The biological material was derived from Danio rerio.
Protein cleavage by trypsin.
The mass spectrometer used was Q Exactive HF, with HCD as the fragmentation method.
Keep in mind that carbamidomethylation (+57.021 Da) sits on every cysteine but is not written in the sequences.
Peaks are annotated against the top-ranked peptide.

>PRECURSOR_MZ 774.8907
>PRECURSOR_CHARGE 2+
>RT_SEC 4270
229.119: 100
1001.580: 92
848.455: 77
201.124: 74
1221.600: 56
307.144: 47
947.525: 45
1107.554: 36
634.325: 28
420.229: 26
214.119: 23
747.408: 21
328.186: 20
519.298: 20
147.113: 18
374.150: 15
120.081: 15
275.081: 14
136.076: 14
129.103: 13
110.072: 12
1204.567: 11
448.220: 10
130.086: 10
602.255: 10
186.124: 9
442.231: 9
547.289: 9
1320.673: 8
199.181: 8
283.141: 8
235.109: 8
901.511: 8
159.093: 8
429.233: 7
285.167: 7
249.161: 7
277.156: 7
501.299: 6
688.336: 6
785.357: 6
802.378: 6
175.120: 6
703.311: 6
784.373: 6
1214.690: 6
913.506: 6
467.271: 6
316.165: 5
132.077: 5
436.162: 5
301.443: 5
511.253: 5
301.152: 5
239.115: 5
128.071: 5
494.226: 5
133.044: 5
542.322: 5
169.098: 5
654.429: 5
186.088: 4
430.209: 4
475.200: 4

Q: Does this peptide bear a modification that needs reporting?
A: No, there is none to report.

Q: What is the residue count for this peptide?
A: Peptide length = 13 residues.

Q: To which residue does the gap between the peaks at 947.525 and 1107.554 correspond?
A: With a residue mass of 160.031, cysteine (C) with carbamidomethylation matches the gap of 160.029.

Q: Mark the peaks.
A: 147.113: y1 +K | 307.144: y2 +C | 420.229: y3 +I | 519.298: y4 +V | 634.325: y5 +D | 747.408: y6 +L | 848.455: y7 +T | 947.525: y8 +V | 1107.554: y9 +C | 1221.600: y10 +N | 1320.673: y11 +V | 229.119: b2 +DL | 328.186: b3 +V | 442.231: b4 +N | 602.255: b5 +C | 802.378: b7 +VT | 129.103: y1-H2O | 130.086: y1-NH3 | 1204.567: y10-NH3 | 784.373: b7-H2O | 785.357: b7-NH3 | 201.124: a2 | 186.124: int VN-CO | 214.119: int VN | 275.081: int NC | 374.150: int VNC | 429.233: int VTLD | 475.200: int NCVT | 133.044: imm(C(cam))

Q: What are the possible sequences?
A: DLVNCVTLDVICK
Certainty: very strong

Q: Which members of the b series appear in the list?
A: b2, b3, b4, b5 and b7.